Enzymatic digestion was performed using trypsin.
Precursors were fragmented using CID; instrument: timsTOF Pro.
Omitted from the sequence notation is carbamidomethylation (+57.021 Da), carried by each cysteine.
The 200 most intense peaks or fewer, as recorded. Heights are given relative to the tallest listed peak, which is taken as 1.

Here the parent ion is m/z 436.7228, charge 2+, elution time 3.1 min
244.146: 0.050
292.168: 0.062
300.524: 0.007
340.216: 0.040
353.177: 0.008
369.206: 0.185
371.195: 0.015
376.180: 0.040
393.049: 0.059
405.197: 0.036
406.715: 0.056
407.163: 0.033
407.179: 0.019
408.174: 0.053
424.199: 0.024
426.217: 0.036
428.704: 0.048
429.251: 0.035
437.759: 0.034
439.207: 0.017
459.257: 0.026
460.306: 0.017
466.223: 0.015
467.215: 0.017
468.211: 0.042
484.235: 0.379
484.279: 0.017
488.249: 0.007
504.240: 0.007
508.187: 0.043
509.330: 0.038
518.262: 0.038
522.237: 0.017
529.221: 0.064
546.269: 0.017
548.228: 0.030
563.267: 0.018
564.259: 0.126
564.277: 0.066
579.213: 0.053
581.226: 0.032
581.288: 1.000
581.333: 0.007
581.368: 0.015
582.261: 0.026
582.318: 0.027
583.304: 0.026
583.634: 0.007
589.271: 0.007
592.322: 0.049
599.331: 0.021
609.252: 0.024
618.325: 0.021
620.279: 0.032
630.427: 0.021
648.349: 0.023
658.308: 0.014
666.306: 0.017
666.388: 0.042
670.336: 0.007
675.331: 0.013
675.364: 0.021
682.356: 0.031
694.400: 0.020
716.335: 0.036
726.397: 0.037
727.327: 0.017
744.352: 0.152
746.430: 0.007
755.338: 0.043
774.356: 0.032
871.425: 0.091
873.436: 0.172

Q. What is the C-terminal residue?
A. Arginine, R.

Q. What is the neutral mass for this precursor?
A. 871.431 Da, obtained as 2 × (m/z − 1.00728).

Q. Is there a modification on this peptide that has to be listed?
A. Yes. The peptide carries the following: deamidation on N4.

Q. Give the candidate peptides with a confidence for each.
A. KYPN[Deamidated]GHR, 95%

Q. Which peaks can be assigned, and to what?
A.
| m/z | ion |
|---|---|
| 292.168 | b2 |
| 369.206 | y3 |
| 466.223 | y4-18 |
| 467.215 | y4-17 |
| 484.235 | y4 |
| 564.259 | y5-17 |
| 581.288 | y5 |
| 727.327 | y6-17 |
| 744.352 | y6 |

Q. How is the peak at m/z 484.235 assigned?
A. m/z 484.235 is due to y4, that is, the last 4 residues (NGHR), charge 1+.

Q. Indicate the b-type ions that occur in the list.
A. b2.